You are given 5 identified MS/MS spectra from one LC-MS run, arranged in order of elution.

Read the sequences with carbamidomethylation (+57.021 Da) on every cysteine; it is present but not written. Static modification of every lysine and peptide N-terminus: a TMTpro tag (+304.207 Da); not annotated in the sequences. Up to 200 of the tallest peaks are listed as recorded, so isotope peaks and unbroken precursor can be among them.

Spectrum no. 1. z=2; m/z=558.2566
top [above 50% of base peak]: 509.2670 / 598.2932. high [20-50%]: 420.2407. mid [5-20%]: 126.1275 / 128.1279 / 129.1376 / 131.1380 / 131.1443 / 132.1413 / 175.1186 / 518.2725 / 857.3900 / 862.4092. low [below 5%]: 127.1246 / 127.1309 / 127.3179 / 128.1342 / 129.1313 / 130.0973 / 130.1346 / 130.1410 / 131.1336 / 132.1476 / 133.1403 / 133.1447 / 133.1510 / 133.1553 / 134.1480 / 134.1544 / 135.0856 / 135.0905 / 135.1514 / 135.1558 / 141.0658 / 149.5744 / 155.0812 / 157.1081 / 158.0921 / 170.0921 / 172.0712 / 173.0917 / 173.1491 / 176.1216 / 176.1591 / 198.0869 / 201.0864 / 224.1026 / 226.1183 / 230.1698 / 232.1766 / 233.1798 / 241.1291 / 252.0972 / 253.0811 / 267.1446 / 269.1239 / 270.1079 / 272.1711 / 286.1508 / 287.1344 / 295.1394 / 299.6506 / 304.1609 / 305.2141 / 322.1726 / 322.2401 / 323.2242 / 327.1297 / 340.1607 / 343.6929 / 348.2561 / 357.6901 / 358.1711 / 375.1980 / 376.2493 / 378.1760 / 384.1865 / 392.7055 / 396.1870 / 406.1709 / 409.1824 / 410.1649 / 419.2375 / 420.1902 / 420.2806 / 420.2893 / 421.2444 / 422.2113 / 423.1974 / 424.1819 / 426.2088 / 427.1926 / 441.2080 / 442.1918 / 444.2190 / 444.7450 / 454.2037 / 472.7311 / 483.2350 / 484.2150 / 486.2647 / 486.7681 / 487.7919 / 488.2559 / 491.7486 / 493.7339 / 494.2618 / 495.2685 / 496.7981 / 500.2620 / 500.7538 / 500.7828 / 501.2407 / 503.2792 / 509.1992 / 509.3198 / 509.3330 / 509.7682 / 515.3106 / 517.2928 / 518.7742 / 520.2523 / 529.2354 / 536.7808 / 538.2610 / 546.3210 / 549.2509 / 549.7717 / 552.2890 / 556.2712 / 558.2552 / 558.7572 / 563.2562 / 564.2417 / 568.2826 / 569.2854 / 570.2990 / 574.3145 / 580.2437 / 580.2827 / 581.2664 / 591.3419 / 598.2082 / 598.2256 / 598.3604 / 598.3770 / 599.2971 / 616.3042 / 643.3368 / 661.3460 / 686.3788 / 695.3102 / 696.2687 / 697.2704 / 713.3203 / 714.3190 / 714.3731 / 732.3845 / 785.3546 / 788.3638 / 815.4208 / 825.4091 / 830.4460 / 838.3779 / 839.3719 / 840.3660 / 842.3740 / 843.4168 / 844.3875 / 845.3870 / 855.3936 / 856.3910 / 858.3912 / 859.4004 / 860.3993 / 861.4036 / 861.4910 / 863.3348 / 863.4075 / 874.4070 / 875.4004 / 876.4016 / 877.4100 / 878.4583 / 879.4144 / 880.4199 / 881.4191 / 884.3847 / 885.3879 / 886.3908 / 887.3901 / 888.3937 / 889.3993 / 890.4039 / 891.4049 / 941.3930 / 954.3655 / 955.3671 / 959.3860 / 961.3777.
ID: DPGS[Phospho]AER, 0.99
Backbone bonds with an ion: 6 of 6
Source protein: MYND-type zinc finger-containing chromatin reader ZMYND8 (ZMYND8, Q9ULU4)
Measured neutral mass: 1114.499 Da
Fragment assignments:
126.1275  reporter
127.1246  reporter
127.1309  reporter
128.1279  reporter
128.1342  reporter
129.1313  reporter
129.1376  reporter
130.1346  reporter
130.1410  reporter
131.1336  reporter
131.1380  reporter
131.1443  reporter
132.1413  reporter
132.1476  reporter
133.1403  reporter
133.1447  reporter
133.1510  reporter
133.1553  reporter
134.1480  reporter
134.1544  reporter
135.1514  reporter
135.1558  reporter
155.0812  internal PG
157.1081  y1-H2O
158.0921  y1-NH3
173.0917  internal AE-CO
175.1186  y1
176.1216  y1+i
201.0864  internal AE
286.1508  y2-H2O
287.1344  y2-NH3
299.6506  y6-H3PO4(2+)
304.1609  y2
305.2141  intact tag
358.1711  y3-NH3
375.1980  y3
420.2407  b1
421.2444  b1+i
444.2190  y4-H3PO4
501.2407  y5-H3PO4
509.2670  precursor-H3PO4(2+)
509.7682  precursor-H3PO4(2+)+i
517.2928  b2
546.3210  a3
549.2509  precursor-H2O(2+)
558.2552  precursor(2+)
558.7572  precursor(2+)+i
574.3145  b3
598.2932  y6-H3PO4
599.2971  y6-H3PO4+i
643.3368  b4-H3PO4
696.2687  y6
697.2704  y6+i
714.3731  b5-H3PO4
843.4168  b6-H3PO4
941.3930  b6

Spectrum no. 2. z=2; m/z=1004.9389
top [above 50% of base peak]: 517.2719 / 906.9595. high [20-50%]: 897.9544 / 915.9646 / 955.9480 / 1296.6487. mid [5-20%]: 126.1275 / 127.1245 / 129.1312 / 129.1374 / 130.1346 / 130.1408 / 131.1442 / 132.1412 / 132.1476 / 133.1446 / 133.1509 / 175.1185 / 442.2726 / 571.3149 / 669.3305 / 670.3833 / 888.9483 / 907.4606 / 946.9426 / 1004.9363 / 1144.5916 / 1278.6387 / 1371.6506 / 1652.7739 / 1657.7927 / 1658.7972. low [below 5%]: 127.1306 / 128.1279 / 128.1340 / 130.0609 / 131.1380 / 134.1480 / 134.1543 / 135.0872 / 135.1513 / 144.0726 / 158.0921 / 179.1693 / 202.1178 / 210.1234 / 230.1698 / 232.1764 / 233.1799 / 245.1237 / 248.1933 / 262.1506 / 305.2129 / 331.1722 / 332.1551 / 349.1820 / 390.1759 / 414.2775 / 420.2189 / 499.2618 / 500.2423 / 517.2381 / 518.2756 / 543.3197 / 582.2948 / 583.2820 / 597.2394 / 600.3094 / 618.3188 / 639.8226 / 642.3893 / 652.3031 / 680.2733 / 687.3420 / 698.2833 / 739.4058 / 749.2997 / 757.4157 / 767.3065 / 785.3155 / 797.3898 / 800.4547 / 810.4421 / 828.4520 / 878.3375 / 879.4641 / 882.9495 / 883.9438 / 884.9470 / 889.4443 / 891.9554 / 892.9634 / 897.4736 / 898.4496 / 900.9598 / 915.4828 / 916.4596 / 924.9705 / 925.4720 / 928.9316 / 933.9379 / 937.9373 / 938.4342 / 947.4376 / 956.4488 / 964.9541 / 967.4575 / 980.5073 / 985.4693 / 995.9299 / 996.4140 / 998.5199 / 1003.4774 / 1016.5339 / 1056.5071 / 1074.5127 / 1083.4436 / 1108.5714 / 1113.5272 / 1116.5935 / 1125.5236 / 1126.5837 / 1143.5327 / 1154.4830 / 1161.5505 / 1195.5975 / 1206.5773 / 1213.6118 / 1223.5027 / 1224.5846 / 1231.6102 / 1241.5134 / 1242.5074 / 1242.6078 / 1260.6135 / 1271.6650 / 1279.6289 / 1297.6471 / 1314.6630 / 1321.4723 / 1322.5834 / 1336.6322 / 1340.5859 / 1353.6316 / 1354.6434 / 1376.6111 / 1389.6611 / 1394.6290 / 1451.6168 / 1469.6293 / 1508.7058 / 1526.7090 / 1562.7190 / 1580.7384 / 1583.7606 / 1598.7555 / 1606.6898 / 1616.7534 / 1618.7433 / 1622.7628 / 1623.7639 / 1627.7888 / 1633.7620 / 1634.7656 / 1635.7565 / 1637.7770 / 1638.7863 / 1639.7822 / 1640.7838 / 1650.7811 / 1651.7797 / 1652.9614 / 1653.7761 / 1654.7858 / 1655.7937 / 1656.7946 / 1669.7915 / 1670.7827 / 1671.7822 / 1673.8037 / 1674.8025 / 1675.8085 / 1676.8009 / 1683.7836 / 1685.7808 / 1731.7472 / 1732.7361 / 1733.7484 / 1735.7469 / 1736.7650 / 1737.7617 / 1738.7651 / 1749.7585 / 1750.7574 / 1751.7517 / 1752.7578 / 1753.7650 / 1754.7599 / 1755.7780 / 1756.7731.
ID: HEVSASTQS[Phospho]T[Phospho]PASSR, 0.99
Backbone bonds with an ion: 14 of 14
Source protein: Spectrin beta chain, non-erythrocytic 1 (SPTBN1, Q01082)
Measured neutral mass: 2007.863 Da
Fragment assignments:
126.1275  reporter
127.1245  reporter
127.1306  reporter
128.1279  reporter
128.1340  reporter
129.1312  reporter
129.1374  reporter
130.1346  reporter
130.1408  reporter
131.1380  reporter
131.1442  reporter
132.1412  reporter
132.1476  reporter
133.1446  reporter
133.1509  reporter
134.1480  reporter
134.1543  reporter
135.1513  reporter
158.0921  y1-NH3
175.1185  y1
245.1237  y2-NH3
262.1506  y2
305.2129  intact tag
331.1722  y3-H2O
332.1551  y3-NH3
349.1820  y3
414.2775  a1
420.2189  y4
442.2726  b1
499.2618  y5-H2O
500.2423  y5-NH3
517.2719  y5
518.2756  y5+i
543.3197  a2
571.3149  b2
600.3094  y6-H3PO4
642.3893  a3
670.3833  b3
680.2733  y6-H2O
698.2833  y6
739.4058  b4-H2O
757.4157  b4
767.3065  y7-H3PO4
800.4547  a5
810.4421  b5-H2O
828.4520  b5
897.4736  b6-H2O
915.4828  b6
955.9480  precursor-H3PO4(2+)
956.4488  precursor-H3PO4(2+)+i
995.9299  precursor-H2O(2+)
998.5199  b7-H2O
1004.9363  precursor(2+)
1016.5339  b7
1083.4436  y10-H3PO4
1116.5935  a8
1126.5837  b8-H2O
1144.5916  b8
1154.4830  y11-H3PO4
1213.6118  b9-H3PO4
1241.5134  y12-H3PO4
1242.5074  y12-H3PO4+i
1321.4723  y12-H2O
1340.5859  y13-H3PO4
1394.6290  b10-H3PO4
1469.6293  y14-H3PO4
1562.7190  b12-H3PO4

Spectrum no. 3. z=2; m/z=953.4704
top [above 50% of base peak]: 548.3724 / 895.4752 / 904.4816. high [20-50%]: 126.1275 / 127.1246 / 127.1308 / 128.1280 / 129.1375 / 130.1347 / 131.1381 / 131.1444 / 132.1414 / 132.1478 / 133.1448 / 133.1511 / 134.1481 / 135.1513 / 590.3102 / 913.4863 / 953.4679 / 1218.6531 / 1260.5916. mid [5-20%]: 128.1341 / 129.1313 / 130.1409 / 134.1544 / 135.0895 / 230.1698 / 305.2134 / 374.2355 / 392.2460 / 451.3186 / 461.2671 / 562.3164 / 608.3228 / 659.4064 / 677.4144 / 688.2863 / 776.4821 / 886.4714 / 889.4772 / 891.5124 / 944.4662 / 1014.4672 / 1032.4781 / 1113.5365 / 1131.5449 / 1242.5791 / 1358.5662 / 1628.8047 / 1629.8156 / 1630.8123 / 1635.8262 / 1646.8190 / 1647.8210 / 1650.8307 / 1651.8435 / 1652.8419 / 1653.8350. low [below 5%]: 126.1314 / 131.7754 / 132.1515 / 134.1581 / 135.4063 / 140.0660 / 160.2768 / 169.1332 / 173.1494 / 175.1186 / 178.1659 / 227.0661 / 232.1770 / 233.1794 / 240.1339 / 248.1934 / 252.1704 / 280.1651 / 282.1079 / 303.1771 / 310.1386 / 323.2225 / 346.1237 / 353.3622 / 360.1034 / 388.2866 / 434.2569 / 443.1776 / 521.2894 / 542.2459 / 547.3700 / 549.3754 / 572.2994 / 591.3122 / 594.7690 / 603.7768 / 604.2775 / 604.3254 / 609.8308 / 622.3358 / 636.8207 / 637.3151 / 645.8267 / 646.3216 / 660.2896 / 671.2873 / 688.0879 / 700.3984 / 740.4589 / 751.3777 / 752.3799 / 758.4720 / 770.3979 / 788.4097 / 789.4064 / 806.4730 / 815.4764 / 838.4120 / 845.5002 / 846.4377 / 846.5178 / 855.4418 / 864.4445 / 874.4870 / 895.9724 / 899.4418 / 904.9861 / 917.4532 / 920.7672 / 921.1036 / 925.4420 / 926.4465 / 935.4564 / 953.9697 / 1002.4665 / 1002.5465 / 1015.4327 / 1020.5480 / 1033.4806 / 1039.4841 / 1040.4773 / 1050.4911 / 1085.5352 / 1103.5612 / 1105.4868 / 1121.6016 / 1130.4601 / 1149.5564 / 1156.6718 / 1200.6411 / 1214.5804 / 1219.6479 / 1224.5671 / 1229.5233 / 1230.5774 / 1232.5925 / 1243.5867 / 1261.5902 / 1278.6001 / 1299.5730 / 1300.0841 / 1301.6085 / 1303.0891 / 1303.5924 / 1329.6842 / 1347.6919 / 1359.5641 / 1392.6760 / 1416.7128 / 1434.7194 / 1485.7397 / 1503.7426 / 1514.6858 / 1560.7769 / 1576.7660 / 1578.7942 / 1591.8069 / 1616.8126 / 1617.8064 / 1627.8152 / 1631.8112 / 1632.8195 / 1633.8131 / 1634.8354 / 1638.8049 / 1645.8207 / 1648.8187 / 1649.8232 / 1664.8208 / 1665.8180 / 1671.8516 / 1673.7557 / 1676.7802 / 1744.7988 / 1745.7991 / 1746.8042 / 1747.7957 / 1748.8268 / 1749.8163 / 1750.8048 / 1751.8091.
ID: SS[Phospho]EPTEDVEPK, 0.90; or S[Phospho]SEPTEDVEPK, 0.10
The peaks do not settle the modification site.
Backbone bonds with an ion: 10 of 10
Source protein: Trans-Golgi network integral membrane protein 2 (TGOLN2, O43493)
Measured neutral mass: 1904.926 Da
Fragment assignments (best match):
126.1275  reporter
126.1314  reporter
127.1246  reporter
127.1308  reporter
128.1280  reporter
128.1341  reporter
129.1313  reporter
129.1375  reporter
130.1347  reporter
130.1409  reporter
131.1381  reporter
131.1444  reporter
132.1414  reporter
132.1478  reporter
132.1515  reporter
133.1448  reporter
133.1511  reporter
134.1481  reporter
134.1544  reporter
134.1581  reporter
135.1513  reporter
305.2134  intact tag
346.1237  internal TED
392.2460  b1
443.1776  internal PTED
451.3186  y1
461.2671  b2-H3PO4
542.2459  internal PTEDV
548.3724  y2
549.3754  y2+i
590.3102  b3-H3PO4
591.3122  b3-H3PO4+i
609.8308  y8(2+)
659.4064  y3-H2O
660.2896  a3
671.2873  internal PTEDVE
677.4144  y3
688.2863  b3
758.4720  y4-H2O
776.4821  y4
788.4097  b5-H3PO4
789.4064  b5-H3PO4+i
874.4870  y5-NH3
891.5124  y5
904.4816  precursor-H3PO4(2+)
904.9861  precursor-H3PO4(2+)+i
917.4532  b6-H3PO4
944.4662  precursor-H2O(2+)
953.4679  precursor(2+)
953.9697  precursor(2+)+i
1002.5465  y6-H2O
1015.4327  b6
1020.5480  y6
1032.4781  b7-H3PO4
1033.4806  b7-H3PO4+i
1121.6016  y7
1130.4601  b7
1131.5449  b8-H3PO4
1200.6411  y8-H2O
1218.6531  y8
1219.6479  y8+i
1229.5233  b8
1260.5916  b9-H3PO4
1261.5902  b9-H3PO4+i
1329.6842  y9-H2O
1347.6919  y9
1358.5662  b9
1359.5641  b9+i
1416.7128  y10-H3PO4
1514.6858  y10

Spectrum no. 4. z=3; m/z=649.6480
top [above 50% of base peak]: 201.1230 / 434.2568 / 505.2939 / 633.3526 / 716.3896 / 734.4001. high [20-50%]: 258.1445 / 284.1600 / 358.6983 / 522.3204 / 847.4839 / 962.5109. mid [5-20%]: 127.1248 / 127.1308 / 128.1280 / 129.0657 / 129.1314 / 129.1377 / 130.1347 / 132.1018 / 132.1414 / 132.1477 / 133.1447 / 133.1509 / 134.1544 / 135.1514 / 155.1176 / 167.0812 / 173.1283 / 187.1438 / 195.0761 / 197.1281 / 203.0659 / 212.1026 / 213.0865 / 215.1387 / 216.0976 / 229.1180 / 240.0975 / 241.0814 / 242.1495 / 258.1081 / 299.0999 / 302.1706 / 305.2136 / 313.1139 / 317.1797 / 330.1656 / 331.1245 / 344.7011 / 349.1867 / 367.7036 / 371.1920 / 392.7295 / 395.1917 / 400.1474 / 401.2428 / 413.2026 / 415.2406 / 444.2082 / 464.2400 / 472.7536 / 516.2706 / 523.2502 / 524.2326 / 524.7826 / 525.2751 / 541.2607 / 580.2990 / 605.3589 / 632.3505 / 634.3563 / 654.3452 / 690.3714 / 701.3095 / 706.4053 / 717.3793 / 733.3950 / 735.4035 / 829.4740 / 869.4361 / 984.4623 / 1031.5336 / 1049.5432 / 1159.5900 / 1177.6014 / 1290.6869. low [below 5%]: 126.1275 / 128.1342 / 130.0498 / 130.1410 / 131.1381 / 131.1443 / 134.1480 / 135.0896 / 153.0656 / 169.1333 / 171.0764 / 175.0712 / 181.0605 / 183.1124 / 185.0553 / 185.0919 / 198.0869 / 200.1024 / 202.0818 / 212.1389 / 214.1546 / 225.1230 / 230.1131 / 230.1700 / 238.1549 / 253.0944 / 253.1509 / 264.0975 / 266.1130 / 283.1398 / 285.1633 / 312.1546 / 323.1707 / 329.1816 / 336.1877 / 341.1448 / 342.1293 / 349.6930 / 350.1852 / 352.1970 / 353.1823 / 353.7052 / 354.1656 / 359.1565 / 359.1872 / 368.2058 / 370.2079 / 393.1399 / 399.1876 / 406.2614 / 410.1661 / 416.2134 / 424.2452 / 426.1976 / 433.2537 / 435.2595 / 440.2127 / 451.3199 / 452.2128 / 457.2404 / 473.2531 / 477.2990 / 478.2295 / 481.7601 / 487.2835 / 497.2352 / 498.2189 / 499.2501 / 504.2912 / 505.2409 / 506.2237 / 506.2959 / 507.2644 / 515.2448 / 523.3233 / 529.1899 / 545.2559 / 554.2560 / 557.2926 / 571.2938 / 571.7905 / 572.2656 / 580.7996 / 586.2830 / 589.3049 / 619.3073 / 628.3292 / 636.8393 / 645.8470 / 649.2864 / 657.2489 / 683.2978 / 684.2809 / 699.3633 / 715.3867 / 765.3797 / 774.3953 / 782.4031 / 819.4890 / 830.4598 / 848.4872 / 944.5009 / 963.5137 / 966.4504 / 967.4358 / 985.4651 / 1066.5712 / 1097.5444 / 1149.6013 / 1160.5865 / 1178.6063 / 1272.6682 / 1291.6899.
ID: EAQTLDSQIQETS[Phospho]I, 0.98
Backbone bonds with an ion: 12 of 13
Source protein: Microtubule-associated protein 4 (MAP4, P27816)
Measured neutral mass: 1945.922 Da
Fragment assignments:
126.1275  reporter
127.1248  reporter
127.1308  reporter
128.1280  reporter
128.1342  reporter
129.1314  reporter
129.1377  reporter
130.1347  reporter
130.1410  reporter
131.1381  reporter
131.1443  reporter
132.1414  reporter
132.1477  reporter
133.1447  reporter
133.1509  reporter
134.1480  reporter
134.1544  reporter
135.1514  reporter
175.0712  internal DS-CO
185.0553  internal DS-H2O
187.1438  internal TL-CO
197.1281  internal TL-H2O
198.0869  internal SQ-H2O
200.1024  internal AQ
201.1230  y2-H3PO4
203.0659  internal DS
212.1026  internal QT-H2O
214.1546  internal QI-CO
215.1387  internal TL
216.0976  internal SQ
229.1180  internal LD
230.1131  internal QT
240.0975  internal QE-H2O
242.1495  internal QI
258.1081  internal QE
299.0999  y2
302.1706  y3-H3PO4
305.2136  intact tag
312.1546  internal TLD-H2O
313.1139  internal DSQ-H2O
329.1816  internal SQI
330.1656  internal TLD
331.1245  internal DSQ
341.1448  internal QET-H2O
353.1823  internal IQE-H2O
359.1565  internal QET
370.2079  internal QIQ
371.1920  internal IQE
400.1474  y3
406.2614  a1
434.2568  b1
435.2595  b1+i
444.2082  internal LDSQ
457.2404  internal SQIQ
477.2990  a2
487.2835  b2-H2O
499.2501  internal QIQE
505.2939  b2
506.2959  b2+i
529.1899  y4
605.3589  a3
633.3526  b3
634.3563  b3+i
657.2489  y5
706.4053  a4
716.3896  b4-H2O
717.3793  b4-NH3
734.4001  b4
735.4035  b4+i
819.4890  a5
829.4740  b5-H2O
830.4598  b5-NH3
847.4839  b5
848.4872  b5+i
944.5009  b6-H2O
962.5109  b6
963.5137  b6+i
1031.5336  b7-H2O
1049.5432  b7
1149.6013  a8
1159.5900  b8-H2O
1160.5865  b8-H2O+i
1177.6014  b8
1178.6063  b8+i
1272.6682  b9-H2O
1290.6869  b9
1291.6899  b9+i

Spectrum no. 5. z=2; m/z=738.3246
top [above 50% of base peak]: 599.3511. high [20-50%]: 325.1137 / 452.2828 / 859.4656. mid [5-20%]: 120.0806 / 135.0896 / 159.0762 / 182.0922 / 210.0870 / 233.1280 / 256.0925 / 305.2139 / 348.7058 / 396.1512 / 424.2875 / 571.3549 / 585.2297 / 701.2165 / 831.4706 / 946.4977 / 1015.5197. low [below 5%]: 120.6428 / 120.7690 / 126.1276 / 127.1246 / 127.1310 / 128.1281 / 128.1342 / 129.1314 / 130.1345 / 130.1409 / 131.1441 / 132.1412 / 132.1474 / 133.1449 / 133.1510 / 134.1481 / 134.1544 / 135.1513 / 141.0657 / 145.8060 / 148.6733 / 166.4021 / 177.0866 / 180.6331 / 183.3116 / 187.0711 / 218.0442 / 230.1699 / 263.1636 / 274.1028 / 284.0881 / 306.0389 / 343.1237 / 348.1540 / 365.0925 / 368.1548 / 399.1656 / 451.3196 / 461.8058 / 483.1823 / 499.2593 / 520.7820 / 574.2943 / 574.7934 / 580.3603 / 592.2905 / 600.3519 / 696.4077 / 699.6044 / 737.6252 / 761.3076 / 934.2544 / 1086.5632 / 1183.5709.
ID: FFPYSS[Phospho]ADAS, 0.95
Backbone bonds with an ion: 6 of 9
Source protein: Serine/threonine-protein kinase 10 (STK10, O94804)
Measured neutral mass: 1474.635 Da
Fragment assignments:
120.0806  imm. F
126.1276  reporter
127.1246  reporter
127.1310  reporter
128.1281  reporter
128.1342  reporter
129.1314  reporter
130.1345  reporter
130.1409  reporter
131.1441  reporter
132.1412  reporter
132.1474  reporter
133.1449  reporter
133.1510  reporter
134.1481  reporter
134.1544  reporter
135.1513  reporter
159.0762  y2-H2O
177.0866  y2
187.0711  internal AD
274.1028  y3-H2O
305.2139  intact tag
348.1540  internal PYS
424.2875  a1
452.2828  b1
571.3549  a2
599.3511  b2
600.3519  b2+i
696.4077  b3
701.2165  internal PYSS[Phospho]AD
831.4706  a4
859.4656  b4
946.4977  b5
1015.5197  b6-H3PO4
1086.5632  b7-H3PO4

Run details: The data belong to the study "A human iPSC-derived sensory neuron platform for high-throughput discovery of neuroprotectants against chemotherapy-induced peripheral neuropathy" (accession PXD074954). The sample comes from Homo sapiens. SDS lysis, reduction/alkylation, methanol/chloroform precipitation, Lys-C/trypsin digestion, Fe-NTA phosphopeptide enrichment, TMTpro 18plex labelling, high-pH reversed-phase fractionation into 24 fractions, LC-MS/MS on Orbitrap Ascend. Experimental condition: run type: fraction series; extract: Fe-NTA phosphopeptide enrichment; fraction: 17. Cleavage enzyme: trypsin. Measured on Orbitrap Ascend (HCD).